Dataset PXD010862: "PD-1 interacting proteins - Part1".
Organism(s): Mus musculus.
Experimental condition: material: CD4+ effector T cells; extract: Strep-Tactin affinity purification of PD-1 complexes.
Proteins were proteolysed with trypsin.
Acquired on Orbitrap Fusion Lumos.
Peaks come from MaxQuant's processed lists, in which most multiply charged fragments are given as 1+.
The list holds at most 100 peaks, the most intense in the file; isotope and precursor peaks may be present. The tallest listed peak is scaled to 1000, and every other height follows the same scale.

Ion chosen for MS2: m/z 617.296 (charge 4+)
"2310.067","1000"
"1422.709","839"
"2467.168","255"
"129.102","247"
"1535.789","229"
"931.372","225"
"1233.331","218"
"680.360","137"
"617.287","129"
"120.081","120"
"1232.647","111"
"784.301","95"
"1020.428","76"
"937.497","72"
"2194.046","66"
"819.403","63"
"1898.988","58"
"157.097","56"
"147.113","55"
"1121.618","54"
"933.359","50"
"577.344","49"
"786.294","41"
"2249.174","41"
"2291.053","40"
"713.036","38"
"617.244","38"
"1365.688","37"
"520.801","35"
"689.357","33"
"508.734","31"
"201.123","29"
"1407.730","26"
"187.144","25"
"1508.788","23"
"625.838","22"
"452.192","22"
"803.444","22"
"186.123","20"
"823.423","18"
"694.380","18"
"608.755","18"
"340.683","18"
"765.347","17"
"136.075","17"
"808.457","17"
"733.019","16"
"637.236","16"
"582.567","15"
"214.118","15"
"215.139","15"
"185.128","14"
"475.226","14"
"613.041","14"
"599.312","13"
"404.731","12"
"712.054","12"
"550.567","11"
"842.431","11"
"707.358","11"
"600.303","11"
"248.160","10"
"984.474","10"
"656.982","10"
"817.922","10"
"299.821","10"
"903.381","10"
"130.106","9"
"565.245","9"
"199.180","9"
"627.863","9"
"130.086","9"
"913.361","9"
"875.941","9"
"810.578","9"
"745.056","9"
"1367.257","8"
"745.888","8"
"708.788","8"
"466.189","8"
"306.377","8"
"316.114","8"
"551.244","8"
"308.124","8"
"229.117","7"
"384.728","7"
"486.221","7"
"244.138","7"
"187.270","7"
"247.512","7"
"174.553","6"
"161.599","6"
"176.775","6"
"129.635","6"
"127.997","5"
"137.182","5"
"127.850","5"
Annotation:
120.081	imm. F
129.102	a2
130.086	y1-17
130.106	a2 13C
136.075	imm. Y
147.113	y1
157.097	b2
185.128	internal AI
201.123	internal DL-28
229.117	internal DL
248.160	y2
316.114	internal DEA
340.683	y6^2
404.731	y7^2
613.041	prec-17^4
625.838	y11^2
637.236	b6
680.360	y6
808.457	y7
903.381	a8
913.361	b8-18
931.372	b8
937.497	y8
1121.618	y10
1232.647	y11-18
1365.688	y12
1422.709	y13
1535.789	y14
2310.067	y20
Proposed peptides:
- GVDDLDFFIGDEAIEKPTYATK with a sodium ion in place of a proton (+21.982 Da); the site is not settled 0.90
Protein: Actin-related protein 3 (Actr3, Q99JY9); Protein positions: 54-75; Organism: Mus musculus